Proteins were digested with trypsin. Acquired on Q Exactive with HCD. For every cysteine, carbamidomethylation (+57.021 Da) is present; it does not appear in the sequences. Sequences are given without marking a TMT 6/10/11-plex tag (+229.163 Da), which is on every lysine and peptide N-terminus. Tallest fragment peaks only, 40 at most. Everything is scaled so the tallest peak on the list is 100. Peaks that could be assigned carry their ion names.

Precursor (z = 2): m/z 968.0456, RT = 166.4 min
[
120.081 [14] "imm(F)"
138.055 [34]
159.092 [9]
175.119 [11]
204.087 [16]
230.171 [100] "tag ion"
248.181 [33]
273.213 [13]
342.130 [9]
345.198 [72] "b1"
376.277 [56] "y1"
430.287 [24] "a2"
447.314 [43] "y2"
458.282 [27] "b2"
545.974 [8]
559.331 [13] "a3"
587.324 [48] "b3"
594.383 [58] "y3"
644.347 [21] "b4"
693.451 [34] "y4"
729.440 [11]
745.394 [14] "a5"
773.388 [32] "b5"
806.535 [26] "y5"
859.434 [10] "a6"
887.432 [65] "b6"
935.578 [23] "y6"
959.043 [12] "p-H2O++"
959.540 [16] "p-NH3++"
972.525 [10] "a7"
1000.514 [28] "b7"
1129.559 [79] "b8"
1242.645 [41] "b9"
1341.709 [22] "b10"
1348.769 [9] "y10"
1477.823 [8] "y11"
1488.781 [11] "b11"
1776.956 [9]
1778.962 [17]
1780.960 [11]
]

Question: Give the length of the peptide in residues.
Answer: Its length is 13 residues.

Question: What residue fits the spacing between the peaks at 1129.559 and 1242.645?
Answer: A residue mass of 113.084, that of leucine or isoleucine (L/I), matches the observed gap of 113.086.

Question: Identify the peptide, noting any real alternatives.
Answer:
  DLEGENIEIVFAK - 99%

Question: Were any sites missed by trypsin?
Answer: Zero.

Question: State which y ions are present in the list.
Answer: y1, y2, y3, y4, y5, y6, y10 and y11.

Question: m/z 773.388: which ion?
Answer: m/z 773.388 represents b5, namely the first 5 residues (DLEGE), charge 1+.

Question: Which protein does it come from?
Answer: Heterogeneous nuclear ribonucleoprotein Q (SYNCRIP, O60506), residues 395 to 407.